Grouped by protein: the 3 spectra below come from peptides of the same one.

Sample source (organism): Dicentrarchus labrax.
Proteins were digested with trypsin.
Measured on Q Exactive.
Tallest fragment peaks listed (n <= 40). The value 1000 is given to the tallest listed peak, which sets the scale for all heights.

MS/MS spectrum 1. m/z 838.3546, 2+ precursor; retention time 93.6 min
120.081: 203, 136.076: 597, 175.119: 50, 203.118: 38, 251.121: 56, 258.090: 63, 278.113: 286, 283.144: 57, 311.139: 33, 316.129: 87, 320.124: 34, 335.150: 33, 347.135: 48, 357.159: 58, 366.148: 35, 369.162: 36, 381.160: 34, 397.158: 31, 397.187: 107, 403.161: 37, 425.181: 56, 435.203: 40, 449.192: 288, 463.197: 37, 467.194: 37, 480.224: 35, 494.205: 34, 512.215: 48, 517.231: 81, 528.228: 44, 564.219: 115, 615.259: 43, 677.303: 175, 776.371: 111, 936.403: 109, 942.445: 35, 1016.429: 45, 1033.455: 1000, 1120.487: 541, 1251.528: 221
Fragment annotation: 175.119 = y1, 335.150 = y2, 449.192 = y3, 564.219 = y4, 677.303 = y5, 776.371 = y6, 936.403 = y7, 1033.455 = y8, 517.231 = y8++, 1120.487 = y9, 1251.528 = y10, 278.113 = b3, 425.181 = b4, 1016.429 = y8-NH3, 397.187 = a4, 258.090 = int. PC(cam), 283.144 = int. YF-CO, 311.139 = int. YF, 357.159 = int. PC(cam)V, 366.148 = int. FMS, 463.197 = int. FMSP, 120.081 = imm F, 136.076 = imm Y
Peptide call: GGYFMSPC(cam)VLDNC(cam)R - confident, 99%

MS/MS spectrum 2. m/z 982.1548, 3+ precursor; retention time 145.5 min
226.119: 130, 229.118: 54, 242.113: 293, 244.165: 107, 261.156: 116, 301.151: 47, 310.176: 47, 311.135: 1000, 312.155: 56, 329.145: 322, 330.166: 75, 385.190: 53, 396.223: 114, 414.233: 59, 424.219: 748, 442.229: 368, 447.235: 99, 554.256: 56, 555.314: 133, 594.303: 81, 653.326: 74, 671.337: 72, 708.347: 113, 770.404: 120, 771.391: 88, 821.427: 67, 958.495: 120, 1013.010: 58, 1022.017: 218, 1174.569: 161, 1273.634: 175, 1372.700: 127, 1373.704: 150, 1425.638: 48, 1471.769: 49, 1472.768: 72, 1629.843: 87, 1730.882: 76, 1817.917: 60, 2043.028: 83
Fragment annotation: 261.156 = y3, 447.235 = y4, 594.303 = y5, 708.347 = y6, 821.427 = y7, 958.495 = y8, 1174.569 = y10, 1273.634 = y11, 1372.700 = y12, 1471.769 = y13, 1629.843 = y15, 1730.882 = y16, 1817.917 = y17, 2043.028 = y20, 1022.017 = y20++, 242.113 = b2, 329.145 = b3, 442.229 = b4, 555.314 = b5, 771.391 = b7, 1013.010 = y20-H2O++, 311.135 = b3-H2O, 424.219 = b4-H2O, 301.151 = a3, 414.233 = a4, 226.119 = int. PGA, 229.118 = int. LD, 312.155 = int. LDT-H2O, 330.166 = int. LDT, 1373.704 = y12 isotope, 1472.768 = y13 isotope
Peptide call: (ac)-AQSILDTMPGASTGTVVVTDHLNFWGGK - confident, 99%

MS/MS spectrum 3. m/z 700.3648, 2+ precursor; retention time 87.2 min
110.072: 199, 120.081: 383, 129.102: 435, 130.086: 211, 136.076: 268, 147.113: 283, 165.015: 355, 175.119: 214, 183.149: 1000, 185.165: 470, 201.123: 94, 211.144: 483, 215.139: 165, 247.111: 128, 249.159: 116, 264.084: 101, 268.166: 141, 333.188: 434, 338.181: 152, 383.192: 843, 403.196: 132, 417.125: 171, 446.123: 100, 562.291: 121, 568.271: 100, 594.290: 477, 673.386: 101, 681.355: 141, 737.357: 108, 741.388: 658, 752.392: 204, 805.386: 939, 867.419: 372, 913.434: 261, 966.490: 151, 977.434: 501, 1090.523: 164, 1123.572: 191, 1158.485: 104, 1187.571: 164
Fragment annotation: 175.119 = y1, 333.188 = y3, 805.386 = y7, 403.196 = y7++, 977.434 = y9, 1090.523 = y10, 1187.571 = y11, 594.290 = y11++, 741.388 = y7-CH4SO, 913.434 = y9-CH4SO, 1123.572 = y11-CH4SO, 562.291 = y11-CH4SO++, 185.165 = a2, 268.166 = int. PLG, 383.192 = int. PLGD
Peptide call: VIPLGDPM(ox)LDGTR - confident, 99%

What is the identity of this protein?
Aldehyde dehydrogenase 9 family, member A1a, tandem duplicate 2 (LOC127350611, A0A8P4JYZ5).

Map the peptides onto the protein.
AQSILDTMPGASTGTVVVTDHLNFWGGK (43-70), VIPLGDPMLDGTR (366-378), GGYFMSPCVLDNCR (421-434).

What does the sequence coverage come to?
Of 546 residues, they cover 55 (10%).